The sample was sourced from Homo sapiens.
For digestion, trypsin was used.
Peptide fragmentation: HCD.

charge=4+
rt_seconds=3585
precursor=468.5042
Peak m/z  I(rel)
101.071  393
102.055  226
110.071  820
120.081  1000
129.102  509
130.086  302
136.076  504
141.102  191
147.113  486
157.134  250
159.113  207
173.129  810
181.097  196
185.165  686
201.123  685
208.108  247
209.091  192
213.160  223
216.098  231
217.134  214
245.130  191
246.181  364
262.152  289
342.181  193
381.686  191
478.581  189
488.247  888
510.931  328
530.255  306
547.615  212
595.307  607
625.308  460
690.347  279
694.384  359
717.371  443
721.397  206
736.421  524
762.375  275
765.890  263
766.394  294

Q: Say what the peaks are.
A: 262.152: y2 +SR | 488.247: y4 +PE | 625.308: y5 +H | 762.375: y6 +H | 381.686: y6++ | 595.307: y10++ | 717.371: y12++ +PF | 478.581: y12+++ | 765.890: y13++ +P | 510.931: y13+++ | 213.160: b2 +IV | 530.255: y9-NH3++ | 185.165: a2 | 216.098: internal QS | 217.134: internal PF-CO | 245.130: internal PF | 342.181: internal PPF | 101.071: imm(Q) | 102.055: imm(E) | 110.071: imm(H) | 120.081: imm(F) | 766.394: y13++ isotope

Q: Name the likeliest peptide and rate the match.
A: IVQPPFLQSVHHPESR [0.99]

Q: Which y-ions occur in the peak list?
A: y2, y4, y5, y6, y10, y12 and y13.

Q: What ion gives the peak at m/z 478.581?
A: The ion y12+++ accounts for m/z 478.581: the last 12 residues (PFLQSVHHPESR), charge 3+.

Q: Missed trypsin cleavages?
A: The peptide contains none.

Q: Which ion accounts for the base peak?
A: The ion at m/z 120.081 is imm(F), corresponding to the immonium ion of phenylalanine.